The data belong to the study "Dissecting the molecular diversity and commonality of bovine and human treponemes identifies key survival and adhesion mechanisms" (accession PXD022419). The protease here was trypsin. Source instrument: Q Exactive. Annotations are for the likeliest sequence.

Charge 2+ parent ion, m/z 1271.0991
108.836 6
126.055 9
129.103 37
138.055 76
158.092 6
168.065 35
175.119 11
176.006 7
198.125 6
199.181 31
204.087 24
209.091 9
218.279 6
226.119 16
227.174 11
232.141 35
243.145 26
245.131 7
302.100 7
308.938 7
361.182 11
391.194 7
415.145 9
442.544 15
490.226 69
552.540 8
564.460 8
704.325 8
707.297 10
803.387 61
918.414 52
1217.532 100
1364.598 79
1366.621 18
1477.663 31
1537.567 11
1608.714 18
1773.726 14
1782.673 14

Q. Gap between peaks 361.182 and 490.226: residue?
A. Difference 129.044, in line with glutamate (E) (residue mass 129.043).

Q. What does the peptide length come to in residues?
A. Its length is 22 residues.

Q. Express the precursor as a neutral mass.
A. (m/z − 1.00728) × 2 = 2540.184 Da.

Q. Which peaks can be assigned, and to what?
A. 175.119 -> y(1), 232.141 -> y(2), 361.182 -> y(3), 490.226 -> y(4), 704.325 -> y(6), 803.387 -> y(7), 918.414 -> y(8), 1217.532 -> y(11), 1364.598 -> y(12), 1477.663 -> y(13), 1608.714 -> y(14), 227.174 -> b(2), 158.092 -> y(1)-NH3, 199.181 -> a(2), 243.145 -> int. NK, 245.131 -> int. MI, 302.100 -> int. DDA, 415.145 -> int. PSDD

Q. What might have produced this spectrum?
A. LINKDDAYMIFPSDDVVDEEGR (high, 99%)